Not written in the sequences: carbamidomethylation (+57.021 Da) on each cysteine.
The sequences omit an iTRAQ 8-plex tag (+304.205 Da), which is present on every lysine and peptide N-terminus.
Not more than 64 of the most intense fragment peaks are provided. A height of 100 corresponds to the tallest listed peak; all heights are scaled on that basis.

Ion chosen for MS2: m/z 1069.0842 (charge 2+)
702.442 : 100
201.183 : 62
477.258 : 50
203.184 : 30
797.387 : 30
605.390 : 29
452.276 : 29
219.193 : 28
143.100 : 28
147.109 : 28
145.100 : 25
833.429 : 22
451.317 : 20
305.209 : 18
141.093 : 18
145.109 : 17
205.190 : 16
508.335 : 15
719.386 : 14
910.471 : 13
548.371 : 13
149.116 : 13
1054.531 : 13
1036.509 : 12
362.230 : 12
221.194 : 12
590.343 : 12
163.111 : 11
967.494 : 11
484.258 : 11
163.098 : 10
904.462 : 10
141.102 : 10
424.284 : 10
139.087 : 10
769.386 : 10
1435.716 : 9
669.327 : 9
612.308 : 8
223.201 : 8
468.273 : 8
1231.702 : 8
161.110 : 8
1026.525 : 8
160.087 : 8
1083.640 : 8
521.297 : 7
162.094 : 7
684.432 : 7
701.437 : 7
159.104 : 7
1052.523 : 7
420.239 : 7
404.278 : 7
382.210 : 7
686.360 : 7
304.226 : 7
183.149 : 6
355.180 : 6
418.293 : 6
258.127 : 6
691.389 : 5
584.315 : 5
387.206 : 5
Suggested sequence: FCGQLGSPLGNPPGK (prob. 99%)
Mods: only the fixed ones | Formula: C81[13C]14H153N25[15N]2O26S | Calculated monoisotopic mass: 2136.1611 Da | Error: -3.4 ppm | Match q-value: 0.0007 | Species: Homo sapiens | Neutral mass: 2136.154 Da
Fragment ions: 702.442 y4, 797.387 b4, 605.390 y3, 452.276 b1, 451.317 y1, 305.209 whole tag, 508.335 y2, 910.471 b5, 1054.531 b7, 1036.509 b7-H2O, 967.494 b6, 424.284 a1, 1435.716 b11, 669.327 b3, 612.308 b2, 1026.525 a7, 1083.640 y8, 684.432 y4-H2O, 584.315 a2

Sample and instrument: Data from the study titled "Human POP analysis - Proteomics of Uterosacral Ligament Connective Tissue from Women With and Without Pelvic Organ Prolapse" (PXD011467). Sample: Homo sapiens. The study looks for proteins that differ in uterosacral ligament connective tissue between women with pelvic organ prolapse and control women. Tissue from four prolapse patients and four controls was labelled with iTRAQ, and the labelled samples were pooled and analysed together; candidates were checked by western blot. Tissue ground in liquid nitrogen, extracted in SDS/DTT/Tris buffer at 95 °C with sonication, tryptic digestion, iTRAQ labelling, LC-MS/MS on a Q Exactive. Sample details: material: uterosacral ligament connective tissue. Digestion: trypsin. Spectra were acquired on Q Exactive.